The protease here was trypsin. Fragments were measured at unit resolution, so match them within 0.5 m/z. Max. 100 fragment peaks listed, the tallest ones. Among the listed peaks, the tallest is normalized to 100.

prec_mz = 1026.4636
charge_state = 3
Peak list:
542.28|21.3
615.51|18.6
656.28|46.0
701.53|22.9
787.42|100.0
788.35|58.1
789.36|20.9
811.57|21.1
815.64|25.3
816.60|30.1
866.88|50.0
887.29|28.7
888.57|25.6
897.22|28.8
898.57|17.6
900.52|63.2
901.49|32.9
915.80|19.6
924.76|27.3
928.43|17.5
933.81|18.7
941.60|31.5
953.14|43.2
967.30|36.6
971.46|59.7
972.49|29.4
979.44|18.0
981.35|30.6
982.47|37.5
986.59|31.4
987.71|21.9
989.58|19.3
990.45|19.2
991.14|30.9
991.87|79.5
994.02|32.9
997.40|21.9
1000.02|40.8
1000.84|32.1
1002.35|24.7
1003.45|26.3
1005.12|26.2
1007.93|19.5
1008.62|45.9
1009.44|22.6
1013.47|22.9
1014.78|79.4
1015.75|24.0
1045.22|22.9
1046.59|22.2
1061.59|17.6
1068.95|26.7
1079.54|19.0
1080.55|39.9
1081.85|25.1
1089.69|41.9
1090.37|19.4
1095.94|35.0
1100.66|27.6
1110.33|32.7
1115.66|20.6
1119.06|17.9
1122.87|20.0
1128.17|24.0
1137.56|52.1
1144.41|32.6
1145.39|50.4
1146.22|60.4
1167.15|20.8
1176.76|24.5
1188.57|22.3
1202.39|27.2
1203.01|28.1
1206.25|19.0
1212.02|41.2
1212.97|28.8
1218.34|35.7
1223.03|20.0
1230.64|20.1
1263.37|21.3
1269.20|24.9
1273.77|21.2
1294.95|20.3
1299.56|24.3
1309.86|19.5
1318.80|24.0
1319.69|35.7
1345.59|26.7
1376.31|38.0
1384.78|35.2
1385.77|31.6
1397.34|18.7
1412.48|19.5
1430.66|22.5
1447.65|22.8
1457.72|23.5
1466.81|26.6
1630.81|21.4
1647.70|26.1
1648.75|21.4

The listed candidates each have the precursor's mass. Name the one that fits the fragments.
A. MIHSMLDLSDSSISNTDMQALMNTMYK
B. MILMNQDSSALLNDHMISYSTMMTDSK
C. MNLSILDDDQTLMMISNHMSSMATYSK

A, MIHSMLDLSDSSISNTDMQALMNTMYK. Matches among the b and y ions: 21 for A, 7 for B and 6 for C.

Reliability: confident, 99%
Peak assignments: 542.28 (y4+), 656.28 (y5+), 787.42 (y6+), 788.35 (y6+ isotope), 816.60 (b15++), 866.88 (b16++), 900.52 (y7+), 901.49 (y7+ isotope), 924.76 (y16++ or b17++), 941.60 (b8+), 971.46 (y8+), 972.49 (y8+ isotope), 1068.95 (y19++), 1089.69 (b20++), 1146.22 (b21++), 1212.02 (b22++), 1230.64 (y10+ or b11+), 1299.56 (b12-H2O+), 1345.59 (y11+), 1384.78 (b25++), 1430.66 (b13+), 1647.70 (y14+), 1648.75 (y14+ isotope)